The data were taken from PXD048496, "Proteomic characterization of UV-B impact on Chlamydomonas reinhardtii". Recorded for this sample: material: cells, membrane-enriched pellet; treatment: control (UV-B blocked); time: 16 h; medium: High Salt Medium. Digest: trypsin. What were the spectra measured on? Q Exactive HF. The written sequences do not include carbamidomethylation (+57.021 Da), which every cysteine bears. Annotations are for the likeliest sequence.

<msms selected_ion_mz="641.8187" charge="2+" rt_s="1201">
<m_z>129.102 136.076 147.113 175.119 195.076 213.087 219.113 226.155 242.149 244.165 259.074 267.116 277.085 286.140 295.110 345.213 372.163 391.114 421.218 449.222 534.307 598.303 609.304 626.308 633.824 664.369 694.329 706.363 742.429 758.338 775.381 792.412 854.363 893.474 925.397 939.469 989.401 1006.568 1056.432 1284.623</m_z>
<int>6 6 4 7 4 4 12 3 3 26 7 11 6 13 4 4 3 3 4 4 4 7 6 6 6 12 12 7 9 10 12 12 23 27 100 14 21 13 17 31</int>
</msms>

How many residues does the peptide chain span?
Number of residues: 11.

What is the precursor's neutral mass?
Mass (neutral) 1281.623 Da, computed as (m/z − 1.00728) × 2.

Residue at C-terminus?
Lysine, K.

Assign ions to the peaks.
y1-H2O (129.102), y1 (147.113), b2-CH4SO (213.087), y2-H2O (226.155), y2 (244.165), b2-H2O (259.074), b2 (277.085), y3 (345.213), b3-H2O (372.163), y6 (664.369), y8 (893.474), y9 (1006.568)

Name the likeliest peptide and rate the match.
EM(ox)LTQTFATPK (prob. 99%)